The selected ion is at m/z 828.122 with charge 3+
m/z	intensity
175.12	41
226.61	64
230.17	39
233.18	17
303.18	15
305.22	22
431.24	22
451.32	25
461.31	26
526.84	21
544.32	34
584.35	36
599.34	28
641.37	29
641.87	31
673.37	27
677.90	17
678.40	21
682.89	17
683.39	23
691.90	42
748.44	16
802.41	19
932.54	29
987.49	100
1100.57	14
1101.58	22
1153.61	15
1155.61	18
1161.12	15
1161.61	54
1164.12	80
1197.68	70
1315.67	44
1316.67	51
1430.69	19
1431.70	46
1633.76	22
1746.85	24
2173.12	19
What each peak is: [(175.12, "y1+"), (303.18, "y2+"), (305.22, "whole tag"), (431.24, "y3+"), (526.84, "b4++"), (544.32, "y4+"), (584.35, "b5++"), (641.37, "b6++"), (641.87, "b6++ iso1"), (673.37, "y5+"), (682.89, "b7-H2O++"), (683.39, "b7-H2O++ iso1"), (691.90, "b7++"), (748.44, "b8++"), (802.41, "y6+"), (987.49, "y8+"), (1100.57, "y9+"), (1315.67, "y11+"), (1316.67, "y11+ iso1"), (1430.69, "y12+")]
Proposed peptide: (+304.21)-K(+304.21)LSDDNTIGQEEIQQR [99%]
Formula: C92[13C]14H178N26[15N]4O37
Bonds covered: 11 of 15
Order taken from the database: K1-D4, G9-Q10

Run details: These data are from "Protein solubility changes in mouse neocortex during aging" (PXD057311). The sample is from Mus musculus. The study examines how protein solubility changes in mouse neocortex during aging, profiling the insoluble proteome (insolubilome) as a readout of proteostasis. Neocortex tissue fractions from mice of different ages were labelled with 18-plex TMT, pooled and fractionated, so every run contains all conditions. Recorded for this sample: run type: fraction series; material: neocortex; fraction: basic pH fraction 64. The proteins had been digested by trypsin. Measured on Orbitrap Exploris 480 (HCD).